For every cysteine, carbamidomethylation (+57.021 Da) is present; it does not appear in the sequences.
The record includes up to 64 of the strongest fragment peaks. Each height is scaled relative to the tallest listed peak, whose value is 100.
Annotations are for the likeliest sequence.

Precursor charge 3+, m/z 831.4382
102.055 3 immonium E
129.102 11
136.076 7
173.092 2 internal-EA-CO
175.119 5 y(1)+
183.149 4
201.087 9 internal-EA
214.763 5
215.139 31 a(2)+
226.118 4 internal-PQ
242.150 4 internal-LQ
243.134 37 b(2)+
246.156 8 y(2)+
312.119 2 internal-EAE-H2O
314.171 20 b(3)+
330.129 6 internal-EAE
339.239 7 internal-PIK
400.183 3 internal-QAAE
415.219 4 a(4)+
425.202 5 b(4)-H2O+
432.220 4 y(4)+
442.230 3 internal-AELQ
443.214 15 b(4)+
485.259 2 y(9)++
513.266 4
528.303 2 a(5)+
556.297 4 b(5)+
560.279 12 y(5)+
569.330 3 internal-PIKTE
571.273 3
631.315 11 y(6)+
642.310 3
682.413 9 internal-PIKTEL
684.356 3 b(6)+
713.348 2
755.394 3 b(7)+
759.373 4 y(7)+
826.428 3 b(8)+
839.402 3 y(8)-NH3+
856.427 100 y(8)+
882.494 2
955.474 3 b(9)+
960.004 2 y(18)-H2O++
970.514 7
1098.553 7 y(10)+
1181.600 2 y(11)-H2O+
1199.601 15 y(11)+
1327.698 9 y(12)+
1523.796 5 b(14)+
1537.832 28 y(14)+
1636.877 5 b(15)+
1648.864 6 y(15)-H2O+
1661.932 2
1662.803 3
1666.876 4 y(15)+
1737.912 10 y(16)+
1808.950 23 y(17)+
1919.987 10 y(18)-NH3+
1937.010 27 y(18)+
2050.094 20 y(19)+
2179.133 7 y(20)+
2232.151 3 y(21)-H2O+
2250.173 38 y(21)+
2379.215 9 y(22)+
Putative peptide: IEAELQAAEPIKTELPQAQGEAR
Estimated probability: 99%
Other candidates: none found
PTMs: none
Bonds covered: 20 of 22
Measured neutral mass: 2491.293 Da
Residues the ladder does not order: P10-I11, G20-E21

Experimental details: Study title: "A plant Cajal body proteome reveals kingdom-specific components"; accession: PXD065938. Taxon: Nicotiana benthamiana. Recorded for this sample: material: leaf; extract: streptavidin-enriched biotinylated proteins; treatment: biotin labelling; method: Q Exactive HF, top7; pooled peak list. The proteins underwent trypsin digestion. Fragments with a clear isotope pattern were recalculated as singly charged ions.